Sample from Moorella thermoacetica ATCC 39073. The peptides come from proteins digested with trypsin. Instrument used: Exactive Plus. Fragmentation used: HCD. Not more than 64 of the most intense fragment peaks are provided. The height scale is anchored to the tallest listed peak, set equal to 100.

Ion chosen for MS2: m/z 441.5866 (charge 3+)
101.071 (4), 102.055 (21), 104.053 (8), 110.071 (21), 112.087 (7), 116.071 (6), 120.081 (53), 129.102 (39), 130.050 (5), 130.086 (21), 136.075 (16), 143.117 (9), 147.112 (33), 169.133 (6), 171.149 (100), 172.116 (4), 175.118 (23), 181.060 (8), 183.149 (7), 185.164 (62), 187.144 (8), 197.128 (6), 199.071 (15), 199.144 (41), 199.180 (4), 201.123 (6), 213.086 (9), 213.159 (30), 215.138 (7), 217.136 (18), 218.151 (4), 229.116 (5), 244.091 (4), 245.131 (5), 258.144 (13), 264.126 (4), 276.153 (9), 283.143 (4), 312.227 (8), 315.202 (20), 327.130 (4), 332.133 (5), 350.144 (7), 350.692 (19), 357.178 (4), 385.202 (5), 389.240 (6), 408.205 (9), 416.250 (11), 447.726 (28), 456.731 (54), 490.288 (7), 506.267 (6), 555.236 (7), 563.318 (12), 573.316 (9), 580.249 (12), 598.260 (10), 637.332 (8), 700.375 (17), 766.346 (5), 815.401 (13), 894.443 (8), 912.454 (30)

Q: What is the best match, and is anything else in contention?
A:
1. VVLVPDHFTPAK | confident, 99%

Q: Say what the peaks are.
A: 147.11 = y1 | 218.15 = y2 | 315.20 = y3 | 416.25 = y4 | 563.32 = y5 | 700.38 = y6 | 350.69 = y6²⁺ | 815.40 = y7 | 408.21 = y7²⁺ | 912.45 = y8 | 456.73 = y8²⁺ | 506.27 = y9²⁺ | 199.14 = b2 | 312.23 = b3 | 129.10 = y1-H2O | 130.09 = y1-NH3 | 201.12 = y2-NH3 | 894.44 = y8-H2O | 447.73 = y8-H2O²⁺ | 171.15 = a2 | 169.13 = internal VP-CO | 185.16 = internal VL-CO | 197.13 = internal VP | 213.09 = internal PD | 213.16 = internal VL | 350.14 = internal PDH | 598.26 = internal PDHFT | 110.07 = imm. H | 120.08 = imm. F

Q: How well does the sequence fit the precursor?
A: Theoretical m/z 441.5871; mass error -1.1 ppm.